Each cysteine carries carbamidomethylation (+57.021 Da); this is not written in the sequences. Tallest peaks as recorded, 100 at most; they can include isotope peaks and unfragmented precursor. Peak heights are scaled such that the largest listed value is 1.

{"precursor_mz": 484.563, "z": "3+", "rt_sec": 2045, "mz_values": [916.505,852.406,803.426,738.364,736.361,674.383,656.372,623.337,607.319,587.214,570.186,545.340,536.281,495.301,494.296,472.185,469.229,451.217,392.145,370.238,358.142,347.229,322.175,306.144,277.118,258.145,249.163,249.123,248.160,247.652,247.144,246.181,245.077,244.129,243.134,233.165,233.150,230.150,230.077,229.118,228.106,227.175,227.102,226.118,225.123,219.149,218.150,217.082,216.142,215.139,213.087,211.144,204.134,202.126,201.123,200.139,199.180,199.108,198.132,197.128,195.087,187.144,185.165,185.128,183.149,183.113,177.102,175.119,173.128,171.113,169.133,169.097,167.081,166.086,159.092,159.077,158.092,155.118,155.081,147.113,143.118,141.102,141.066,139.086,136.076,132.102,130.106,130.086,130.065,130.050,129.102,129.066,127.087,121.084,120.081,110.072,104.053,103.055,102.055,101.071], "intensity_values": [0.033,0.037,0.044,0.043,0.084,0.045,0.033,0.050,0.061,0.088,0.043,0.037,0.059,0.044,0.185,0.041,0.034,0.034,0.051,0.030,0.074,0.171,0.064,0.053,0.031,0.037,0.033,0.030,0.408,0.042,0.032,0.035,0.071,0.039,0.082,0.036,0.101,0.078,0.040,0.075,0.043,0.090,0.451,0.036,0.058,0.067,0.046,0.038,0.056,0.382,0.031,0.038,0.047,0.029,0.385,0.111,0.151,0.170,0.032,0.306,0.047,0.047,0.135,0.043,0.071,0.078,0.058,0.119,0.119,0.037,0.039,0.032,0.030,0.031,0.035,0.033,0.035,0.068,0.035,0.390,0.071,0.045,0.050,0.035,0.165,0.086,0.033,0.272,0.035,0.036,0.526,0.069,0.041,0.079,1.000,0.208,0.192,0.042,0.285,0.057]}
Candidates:
1. ELPEMNDEFVTK - 0.99
Modifications: none
Elemental formula: C63H98N14O23S
Theoretical neutral mass: 1450.6650 Da
From protein: Trigger factor (tig, B6EHK2)
Location: 244-255
Fragment assignments: 147.113 is y1, 248.160 is y2, 347.229 is y3, 494.296 is y4, 247.652 is y4^2, 623.337 is y5, 738.364 is y6, 852.406 is y7, 243.134 is b2, 469.229 is b4, 129.102 is y1-H2O, 130.086 is y1-NH3, 230.150 is y2-H2O, 225.123 is b2-H2O, 322.175 is b3-H2O, 451.217 is b4-H2O, 102.055 is a1, 215.139 is a2, 358.142 is PEM internal, 392.145 is DEF internal, 472.185 is PEMN internal, 587.214 is PEMND internal, 104.053 is imm M, 120.081 is imm F, 121.084 is imm F isotope, 216.142 is a2 isotope, 249.163 is y2 isotope, 495.301 is y4 isotope

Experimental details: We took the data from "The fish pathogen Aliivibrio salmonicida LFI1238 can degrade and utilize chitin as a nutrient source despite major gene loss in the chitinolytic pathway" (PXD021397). Source organism: Aliivibrio salmonicida LFI1238. Experimental condition: strain: LFI1238; medium: minimal medium with 1% beta-chitin as sole carbon source; time: mid-exponential phase. The peptides result from digestion with trypsin. Instrument = Q Exactive; fragmentation = HCD.